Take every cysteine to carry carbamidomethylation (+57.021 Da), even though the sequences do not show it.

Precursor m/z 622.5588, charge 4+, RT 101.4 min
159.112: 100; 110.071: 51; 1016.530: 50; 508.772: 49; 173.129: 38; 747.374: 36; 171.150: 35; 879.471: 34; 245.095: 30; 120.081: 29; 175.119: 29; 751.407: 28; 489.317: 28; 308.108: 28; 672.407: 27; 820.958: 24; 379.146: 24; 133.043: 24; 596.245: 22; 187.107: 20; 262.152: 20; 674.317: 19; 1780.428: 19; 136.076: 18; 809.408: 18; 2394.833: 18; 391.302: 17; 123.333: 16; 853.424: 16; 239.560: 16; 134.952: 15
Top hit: SVPM[Oxidation]STYLVCFAVHQFDSVKR, 0.90
Calculated monoisotopic mass: 2486.2086 Da
Explained intensity: 67%
Backbone bonds with an ion: 7 of 20
Protein match: Glutamyl aminopeptidase (ENPEP, Q07075)
Residues whose order the peaks leave open: S1-V2, P3-V9, C10-V13, F16-D17, S18-K20
Assignments: 110.07 H immonium, 120.08 F immonium, 133.04 C(cam) immonium, 136.08 Y immonium, 159.11 a2, 175.12 y1, 187.11 b2, 245.10 int PM[Oxidation], 308.11 int CF, 379.15 int CFA, 489.32 y4, 508.77 y8^2+, 596.25 int PM[Oxidation]STY, 747.37 y12^2+, 751.41 y6, 879.47 y7, 1016.53 y8

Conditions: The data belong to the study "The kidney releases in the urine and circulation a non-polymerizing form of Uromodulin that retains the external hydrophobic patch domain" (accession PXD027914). This sample is of Homo sapiens origin. Experimental condition: material: urine; method: Orbitrap Exploris 480, FAIMS 3 compensation voltages, 180 min gradient. The proteins were cleaved with trypsin. Fragment ions were generated by HCD.